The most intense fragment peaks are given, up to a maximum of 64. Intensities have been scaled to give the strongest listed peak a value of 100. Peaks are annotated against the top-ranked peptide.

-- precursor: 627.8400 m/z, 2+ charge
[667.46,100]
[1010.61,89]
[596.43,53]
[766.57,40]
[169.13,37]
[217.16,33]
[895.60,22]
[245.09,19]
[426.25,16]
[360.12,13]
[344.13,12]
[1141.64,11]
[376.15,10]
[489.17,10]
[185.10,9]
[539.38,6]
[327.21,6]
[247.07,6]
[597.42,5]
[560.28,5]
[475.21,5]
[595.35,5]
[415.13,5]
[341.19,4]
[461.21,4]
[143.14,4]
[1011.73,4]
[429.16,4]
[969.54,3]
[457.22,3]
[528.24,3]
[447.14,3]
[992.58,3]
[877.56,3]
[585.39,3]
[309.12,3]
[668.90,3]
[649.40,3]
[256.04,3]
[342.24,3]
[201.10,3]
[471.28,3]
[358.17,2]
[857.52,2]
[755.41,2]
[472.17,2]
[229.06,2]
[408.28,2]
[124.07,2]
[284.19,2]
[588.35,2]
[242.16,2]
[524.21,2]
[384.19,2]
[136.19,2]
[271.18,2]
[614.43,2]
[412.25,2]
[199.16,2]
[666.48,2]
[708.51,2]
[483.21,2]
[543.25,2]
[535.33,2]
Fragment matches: 185.10 -> y1 | 256.04 -> y2 | 327.21 -> y3 | 426.25 -> y4 | 539.38 -> y5 | 596.43 -> y6 | 667.46 -> y7 | 766.57 -> y8 | 895.60 -> y9 | 1010.61 -> y10 | 1141.64 -> y11 | 245.09 -> b2 | 360.12 -> b3 | 489.17 -> b4 | 588.35 -> b5 | 309.12 -> y3-H2O | 408.28 -> y4-H2O | 649.40 -> y7-H2O | 877.56 -> y9-H2O | 992.58 -> y10-H2O | 471.28 -> b4-H2O | 217.16 -> a2 | 461.21 -> a4 | 560.28 -> a5 | 597.42 -> y6 M+1 | 1011.73 -> y10 M+1
Match: LMDEVAGIVAAR(+10) 99%
Modifications: a heavy SILAC label on R12; Theoretical neutral mass: 1253.6677 Da; Mass error: -1.8 ppm; From protein: Cytosolic acyl coenzyme A thioester hydrolase (ACOT7, O00154); Location: 253-264; Neutral mass: 1253.665 Da

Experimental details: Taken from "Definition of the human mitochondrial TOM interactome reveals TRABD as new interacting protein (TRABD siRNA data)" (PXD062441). Sample origin: Homo sapiens. The sample: strain: HEK293 Flp-In T-REx; material: whole cell lysate; medium: SILAC DMEM high glucose with 10% dialyzed FBS; time: 72 h after siRNA transfection; silac mix: TRABD siRNA versus non-targeting siRNA. Proteolytic enzyme: trypsin. Peptides were fragmented with HCD and the spectra were recorded on Orbitrap Ascend. Fragment masses are of low resolution, good to about 0.5 m/z.